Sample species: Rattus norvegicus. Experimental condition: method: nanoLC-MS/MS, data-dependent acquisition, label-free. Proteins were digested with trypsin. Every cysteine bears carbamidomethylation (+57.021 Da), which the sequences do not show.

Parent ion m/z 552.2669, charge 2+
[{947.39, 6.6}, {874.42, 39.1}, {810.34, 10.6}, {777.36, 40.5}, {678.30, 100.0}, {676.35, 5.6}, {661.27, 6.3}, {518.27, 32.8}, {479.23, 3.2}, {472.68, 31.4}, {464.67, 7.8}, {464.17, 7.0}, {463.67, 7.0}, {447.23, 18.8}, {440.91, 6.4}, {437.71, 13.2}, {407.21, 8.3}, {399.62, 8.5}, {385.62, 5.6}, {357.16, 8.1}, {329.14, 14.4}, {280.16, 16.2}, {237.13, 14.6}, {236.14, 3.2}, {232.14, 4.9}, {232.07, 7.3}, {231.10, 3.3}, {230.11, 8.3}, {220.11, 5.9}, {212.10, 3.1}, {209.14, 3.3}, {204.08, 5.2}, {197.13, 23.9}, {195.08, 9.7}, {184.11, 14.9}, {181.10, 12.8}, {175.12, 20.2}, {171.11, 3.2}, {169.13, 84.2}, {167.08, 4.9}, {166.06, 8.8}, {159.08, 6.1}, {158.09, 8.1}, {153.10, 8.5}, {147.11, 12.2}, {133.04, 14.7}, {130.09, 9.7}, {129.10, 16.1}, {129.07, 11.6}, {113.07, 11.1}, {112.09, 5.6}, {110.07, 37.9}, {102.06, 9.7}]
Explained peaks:
- y(1) +R, 175.12
- y(2) +G, 232.14
- y(4) +TN, 447.23
- y(5) +A, 518.27
- y(6) +C, 678.30
- y(7) +V, 777.36
- y(8) +P, 874.42
- y(8)^2, 437.71
- b(2) +AG, 129.07
- b(3) +T, 230.11
- y(1)-17, 158.09
- y(6)-17, 661.27
- y(9)-18^2, 479.23
- b(3)-18, 212.10
- internal-PVC, 357.16
- imm(R-17), 112.09
- imm(C(cam)), 133.04
Candidate peptides:
- AGTPVCATNGR (99%)
Formula: C43H74N16O16S
Theoretical neutral mass: 1102.5189 Da
Mass error: +0.3 ppm
Explained intensity: 43%
Bonds covered: 8 of 10
From protein: Complement factor I (Cfi, Q9WUW3)
Residues: 73-83
Neutral mass: 1102.519 Da
Stretches of unproven order: A1-G2, T8-N9